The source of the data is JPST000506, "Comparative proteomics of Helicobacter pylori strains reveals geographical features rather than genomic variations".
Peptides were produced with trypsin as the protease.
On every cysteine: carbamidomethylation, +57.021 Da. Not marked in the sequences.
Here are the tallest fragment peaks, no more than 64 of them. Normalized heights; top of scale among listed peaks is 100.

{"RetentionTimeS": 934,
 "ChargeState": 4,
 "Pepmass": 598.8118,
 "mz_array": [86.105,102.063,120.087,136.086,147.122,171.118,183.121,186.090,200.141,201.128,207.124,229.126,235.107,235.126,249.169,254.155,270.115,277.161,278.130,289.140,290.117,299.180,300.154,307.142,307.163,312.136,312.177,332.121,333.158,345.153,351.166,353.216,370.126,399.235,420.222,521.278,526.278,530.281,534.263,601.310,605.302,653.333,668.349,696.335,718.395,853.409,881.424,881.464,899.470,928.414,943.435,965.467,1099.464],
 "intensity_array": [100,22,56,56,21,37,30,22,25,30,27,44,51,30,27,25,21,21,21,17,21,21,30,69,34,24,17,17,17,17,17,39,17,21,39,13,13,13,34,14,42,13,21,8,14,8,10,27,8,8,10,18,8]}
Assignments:
m/z 307.142: y2 +CK
m/z 420.222: y3 +I
m/z 534.263: y4 +N
m/z 605.302: y5 +A
m/z 718.395: y6 +L
m/z 881.464: y7 +Y
m/z 300.154: b3 +EVA
m/z 290.117: y2-NH3
m/z 653.333: y11-H2O²⁺
m/z 881.424: b10-H2O
Candidate: EVAVLGGGDTAVEEAIYLANICK
Estimated confidence: 0.90
Runners-up: none found
Modifications: only the fixed ones; Matched intensity: 22%; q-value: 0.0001; Protein match: Thioredoxin reductase (trxB, P56431)